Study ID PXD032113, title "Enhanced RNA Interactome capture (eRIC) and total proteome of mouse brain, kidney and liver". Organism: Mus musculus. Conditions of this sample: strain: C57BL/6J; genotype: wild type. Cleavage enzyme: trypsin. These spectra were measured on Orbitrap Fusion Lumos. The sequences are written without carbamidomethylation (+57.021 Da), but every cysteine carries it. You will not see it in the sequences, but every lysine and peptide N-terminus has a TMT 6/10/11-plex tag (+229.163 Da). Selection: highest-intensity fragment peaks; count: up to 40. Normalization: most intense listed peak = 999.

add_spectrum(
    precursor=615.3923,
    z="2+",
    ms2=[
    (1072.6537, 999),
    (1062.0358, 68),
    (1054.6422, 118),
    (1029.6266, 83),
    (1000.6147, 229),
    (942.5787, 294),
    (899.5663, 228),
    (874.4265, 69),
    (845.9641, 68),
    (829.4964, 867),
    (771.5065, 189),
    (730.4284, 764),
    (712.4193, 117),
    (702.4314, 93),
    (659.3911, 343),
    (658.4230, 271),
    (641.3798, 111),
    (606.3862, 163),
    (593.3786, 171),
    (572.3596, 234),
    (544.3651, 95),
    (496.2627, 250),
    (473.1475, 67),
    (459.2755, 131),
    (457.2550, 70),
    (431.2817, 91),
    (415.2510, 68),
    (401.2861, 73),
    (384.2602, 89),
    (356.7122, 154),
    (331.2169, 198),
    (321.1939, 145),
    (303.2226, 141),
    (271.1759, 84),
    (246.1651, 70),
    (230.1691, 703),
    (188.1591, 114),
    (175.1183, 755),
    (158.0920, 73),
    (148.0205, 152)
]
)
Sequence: TQLSAVLLR - confident
Calculated monoisotopic mass: 1228.7706 Da; Intensity explained: 68%; Protein's organism: Mus musculus
Peak labels:
175.1183 → y1
401.2861 → y3
658.4230 → y6
771.5065 → y7
899.5663 → y8
331.2169 → b1
459.2755 → b2
572.3596 → b3
659.3911 → b4
730.4284 → b5
829.4964 → b6
942.5787 → b7
158.0920 → y1-NH3
271.1759 → y2-NH3
384.2602 → y3-NH3
641.3798 → b4-H2O
712.4193 → b5-H2O
303.2226 → a1
431.2817 → a2
544.3651 → a3
702.4314 → a5
606.3862 → p-H2O^2
230.1691 → whole tag